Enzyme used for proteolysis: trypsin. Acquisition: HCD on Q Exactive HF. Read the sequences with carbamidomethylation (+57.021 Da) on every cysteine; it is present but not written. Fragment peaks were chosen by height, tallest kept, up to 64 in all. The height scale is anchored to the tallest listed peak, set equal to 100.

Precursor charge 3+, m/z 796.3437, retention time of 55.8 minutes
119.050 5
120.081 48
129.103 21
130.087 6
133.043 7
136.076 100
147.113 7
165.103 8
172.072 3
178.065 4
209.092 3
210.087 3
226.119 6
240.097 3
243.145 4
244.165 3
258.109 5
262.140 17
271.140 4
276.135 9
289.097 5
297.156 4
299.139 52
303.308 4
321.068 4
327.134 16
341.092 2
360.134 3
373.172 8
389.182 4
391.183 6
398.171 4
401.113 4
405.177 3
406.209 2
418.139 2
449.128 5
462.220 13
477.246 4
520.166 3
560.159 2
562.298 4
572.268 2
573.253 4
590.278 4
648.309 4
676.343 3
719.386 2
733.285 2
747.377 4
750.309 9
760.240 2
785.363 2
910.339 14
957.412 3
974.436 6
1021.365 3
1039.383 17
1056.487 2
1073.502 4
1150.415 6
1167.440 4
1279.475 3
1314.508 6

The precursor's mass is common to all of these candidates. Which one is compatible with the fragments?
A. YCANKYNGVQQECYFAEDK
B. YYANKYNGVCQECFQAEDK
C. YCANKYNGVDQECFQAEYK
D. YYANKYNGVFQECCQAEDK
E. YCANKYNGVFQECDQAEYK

The answer is D.

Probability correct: 99%
Assignments:
- F immonium, 120.081
- y1-H2O, 129.103
- y1-NH3, 130.087
- C(cam) immonium, 133.043
- Y immonium, 136.076
- y1, 147.113
- internal NG, 172.072
- internal QE-H2O, 240.097
- internal NK, 243.145
- internal QE, 258.109
- y2, 262.140
- internal NGV, 271.140
- internal FQ, 276.135
- internal CQ, 289.097
- a2, 299.139
- internal CC, 321.068
- b2, 327.134
- internal CQA, 360.134
- y3-H2O, 373.172
- y3, 391.183
- b3, 398.171
- internal FQE, 405.177
- internal NKY, 406.209
- internal QEC, 418.139
- internal CCQ, 449.128
- y4, 462.220
- internal YANK, 477.246
- internal CCQA, 520.166
- y5-H2O, 572.268
- y5-NH3, 573.253
- y5, 590.278
- y6-NH3, 733.285
- y6, 750.309
- b6-H2O, 785.363
- y7, 910.339
- b8-NH3, 957.412
- b8, 974.436
- y8-H2O, 1021.365
- y8, 1039.383
- b9-NH3, 1056.487
- b9, 1073.502
- y9-NH3, 1150.415
- y9, 1167.440
- y10, 1314.508